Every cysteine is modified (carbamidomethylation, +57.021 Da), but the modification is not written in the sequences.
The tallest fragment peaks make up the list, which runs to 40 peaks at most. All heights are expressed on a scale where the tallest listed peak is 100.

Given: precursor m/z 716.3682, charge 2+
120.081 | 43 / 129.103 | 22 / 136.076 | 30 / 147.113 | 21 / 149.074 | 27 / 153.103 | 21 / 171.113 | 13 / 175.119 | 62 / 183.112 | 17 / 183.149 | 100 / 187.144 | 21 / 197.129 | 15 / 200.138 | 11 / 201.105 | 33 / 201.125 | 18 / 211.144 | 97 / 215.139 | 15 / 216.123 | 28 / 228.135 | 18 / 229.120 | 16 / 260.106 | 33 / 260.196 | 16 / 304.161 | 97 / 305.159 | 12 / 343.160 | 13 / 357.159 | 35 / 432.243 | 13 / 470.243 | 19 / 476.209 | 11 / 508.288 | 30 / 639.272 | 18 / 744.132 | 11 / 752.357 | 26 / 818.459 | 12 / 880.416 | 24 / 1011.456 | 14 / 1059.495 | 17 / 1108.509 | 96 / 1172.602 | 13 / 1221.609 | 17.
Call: IPLPMQLYGDER 0.99
Modifications: none | Molecular formula: C64H102N16O19S | Calculated monoisotopic mass: 1430.7228 Da | Mass error: -0.7 ppm | Explained intensity: 57% | Organism: Proteus mirabilis | Precursor neutral mass: 1430.722 Da | Order not fixed by the main ion series: I1-P2, G9-D10
Interpreted peaks: 136.076 [immonium Y]; 175.119 [y1]; 183.149 [a2]; 211.144 [b2]; 260.106 [MQ internal]; 304.161 [y2]; 357.159 [PMQ internal]; 470.243 [LPMQ internal]; 476.209 [y4]; 639.272 [y5]; 752.357 [y6]; 880.416 [y7]; 1011.456 [y8]; 1108.509 [y9]

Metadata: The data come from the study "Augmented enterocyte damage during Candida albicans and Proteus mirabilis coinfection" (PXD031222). Species in the dataset: Candida albicans and Proteus mirabilis HI4320. Sample conditions: strain: HI4320; medium: KBM cell culture medium; treatment: none (unconditioned medium); time: 5 h. Proteins were proteolysed with trypsin. Tandem mass spectra were obtained on Q Exactive HF.